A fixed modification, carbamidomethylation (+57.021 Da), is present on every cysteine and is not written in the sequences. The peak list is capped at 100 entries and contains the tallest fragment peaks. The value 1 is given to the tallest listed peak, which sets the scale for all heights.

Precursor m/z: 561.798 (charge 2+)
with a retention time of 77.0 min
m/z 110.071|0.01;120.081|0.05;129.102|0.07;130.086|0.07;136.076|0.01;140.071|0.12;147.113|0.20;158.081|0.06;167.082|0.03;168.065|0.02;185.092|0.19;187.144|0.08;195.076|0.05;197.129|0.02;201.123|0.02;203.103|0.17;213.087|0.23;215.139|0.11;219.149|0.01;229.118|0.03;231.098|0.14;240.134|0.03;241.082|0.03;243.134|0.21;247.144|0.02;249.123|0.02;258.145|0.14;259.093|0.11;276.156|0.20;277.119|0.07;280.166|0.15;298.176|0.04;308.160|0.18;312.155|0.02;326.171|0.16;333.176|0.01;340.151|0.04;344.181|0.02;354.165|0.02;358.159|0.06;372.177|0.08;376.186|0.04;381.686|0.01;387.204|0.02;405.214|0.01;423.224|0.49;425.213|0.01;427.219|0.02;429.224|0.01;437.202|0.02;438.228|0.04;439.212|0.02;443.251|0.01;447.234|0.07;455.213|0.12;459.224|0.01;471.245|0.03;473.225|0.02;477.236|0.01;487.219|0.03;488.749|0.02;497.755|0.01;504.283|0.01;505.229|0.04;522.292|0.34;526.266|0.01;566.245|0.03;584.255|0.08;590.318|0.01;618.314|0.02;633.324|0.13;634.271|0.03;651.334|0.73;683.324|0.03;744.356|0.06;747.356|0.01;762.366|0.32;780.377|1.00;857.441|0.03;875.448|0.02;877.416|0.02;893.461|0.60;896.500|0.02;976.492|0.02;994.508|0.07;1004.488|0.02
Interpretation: PEEVREHVK [25%]; KM[+15.9949]EPVVFEK [10%]
Peak labels (first sequence):
mz,ion
147.113,y1
896.500,y7
455.213,b4
877.416,b7
439.212,b7^2
976.492,b8
488.749,b8^2
129.102,y1-18
130.086,y1-17
437.202,b4-18
427.219,a4
110.071,imm. H

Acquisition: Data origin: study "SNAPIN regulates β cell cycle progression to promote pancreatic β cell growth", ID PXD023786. Sample: Mus musculus. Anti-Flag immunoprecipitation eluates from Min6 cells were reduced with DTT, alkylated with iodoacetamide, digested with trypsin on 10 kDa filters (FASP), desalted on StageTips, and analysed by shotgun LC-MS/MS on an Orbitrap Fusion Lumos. Conditions of this sample: strain: Min6; material: pancreatic beta cell line cells; treatment: anti-Flag pull-down; extract: Flag immunoprecipitation eluate. Enzyme: trypsin. Fragmentation by HCD; spectra measured on Orbitrap Fusion Lumos.